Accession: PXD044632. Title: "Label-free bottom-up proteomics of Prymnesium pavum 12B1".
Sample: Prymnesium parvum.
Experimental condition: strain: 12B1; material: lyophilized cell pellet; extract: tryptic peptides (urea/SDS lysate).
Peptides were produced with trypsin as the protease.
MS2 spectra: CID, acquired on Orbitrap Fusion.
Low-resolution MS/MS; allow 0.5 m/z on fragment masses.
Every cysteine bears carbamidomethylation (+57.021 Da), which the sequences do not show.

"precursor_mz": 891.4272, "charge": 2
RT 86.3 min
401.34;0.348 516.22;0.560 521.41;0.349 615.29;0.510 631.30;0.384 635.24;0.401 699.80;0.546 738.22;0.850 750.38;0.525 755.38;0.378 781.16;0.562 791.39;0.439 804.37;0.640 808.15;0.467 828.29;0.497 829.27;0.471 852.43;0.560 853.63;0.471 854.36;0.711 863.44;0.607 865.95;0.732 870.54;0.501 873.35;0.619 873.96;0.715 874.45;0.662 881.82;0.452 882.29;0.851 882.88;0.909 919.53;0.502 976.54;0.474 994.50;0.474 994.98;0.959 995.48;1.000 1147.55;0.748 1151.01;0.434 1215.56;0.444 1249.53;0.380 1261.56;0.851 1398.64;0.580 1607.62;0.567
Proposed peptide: (+27.99)-NIQHNGNITMDDIIR
Confidence: probable, 85%
Precursor error: -7.2 ppm
Matched intensity: 35%
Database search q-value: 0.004
Protein: 60S ribosomal protein L12 (AB1Y20_010517, A0AB34IRQ7)
Residues the ladder does not order: N1-Q3, G6-N7, T9-M10
Ions assigned: 882.29 precursor-H2O(2+) | 1261.56 y11 | 1147.55 y10 | 804.37 b14(2+) | 863.44 y7 | 1398.64 y12 | 1607.62 b14 | 516.22 y4 | 699.80 y12(2+) | 919.53 b8 | 976.54 y8 | 635.24 b5 | 631.30 y5 | 401.34 y3